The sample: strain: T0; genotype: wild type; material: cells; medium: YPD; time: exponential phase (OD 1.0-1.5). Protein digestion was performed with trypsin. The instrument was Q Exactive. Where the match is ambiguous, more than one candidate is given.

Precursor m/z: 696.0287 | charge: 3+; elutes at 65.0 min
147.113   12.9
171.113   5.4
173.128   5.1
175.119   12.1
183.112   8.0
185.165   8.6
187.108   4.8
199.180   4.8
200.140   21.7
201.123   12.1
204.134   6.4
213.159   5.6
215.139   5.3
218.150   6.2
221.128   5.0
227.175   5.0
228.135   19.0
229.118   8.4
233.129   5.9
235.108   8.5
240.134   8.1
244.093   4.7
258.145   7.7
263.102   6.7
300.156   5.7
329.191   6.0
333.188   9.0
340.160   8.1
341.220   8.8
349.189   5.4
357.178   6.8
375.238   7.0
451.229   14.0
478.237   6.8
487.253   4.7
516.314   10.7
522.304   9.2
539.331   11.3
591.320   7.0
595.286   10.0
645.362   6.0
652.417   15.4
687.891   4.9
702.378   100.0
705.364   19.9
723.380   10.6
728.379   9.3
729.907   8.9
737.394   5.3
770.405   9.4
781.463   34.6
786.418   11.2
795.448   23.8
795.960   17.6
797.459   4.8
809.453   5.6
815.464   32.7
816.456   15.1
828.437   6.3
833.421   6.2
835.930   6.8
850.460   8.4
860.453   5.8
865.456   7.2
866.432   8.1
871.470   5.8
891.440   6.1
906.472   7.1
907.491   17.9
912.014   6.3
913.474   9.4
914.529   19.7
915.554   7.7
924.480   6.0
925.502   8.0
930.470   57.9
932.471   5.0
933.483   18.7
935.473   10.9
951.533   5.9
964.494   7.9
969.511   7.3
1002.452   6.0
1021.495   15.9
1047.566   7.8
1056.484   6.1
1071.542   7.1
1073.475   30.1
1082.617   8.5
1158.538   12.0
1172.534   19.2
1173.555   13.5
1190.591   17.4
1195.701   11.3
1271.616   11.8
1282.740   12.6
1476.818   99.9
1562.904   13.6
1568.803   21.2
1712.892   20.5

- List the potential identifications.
  NLEESGEKDAVVIGELVER
Estimated confidence: confident, 99%

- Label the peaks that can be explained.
  175.119: y1, 516.314: y4, 645.362: y5, 702.378: y6, 815.464: y7, 914.529: y8, 865.456: y16++, 228.135: b2, 357.178: b3, 1002.452: b9, 1073.475: b10, 1172.534: b11, 1271.616: b12, 797.459: y7-H2O, 591.320: y11-H2O++, 1712.892: y16-NH3, 833.421: b16-H2O++, 200.140: a2, 300.156: int(IGE)
Probably mixed in: RPVVSLESTIISHGLPYPQNIEMAK (4+), giving 147.113: y1, 218.150: y2, 349.189: y3, 478.237: y4, 539.331: b5, 652.417: b6, 705.364: y6, 781.463: b7, 930.470: y8, 1082.617: b10, 1190.591: y10, 1195.701: b11, 1282.740: b12, 1476.818: b14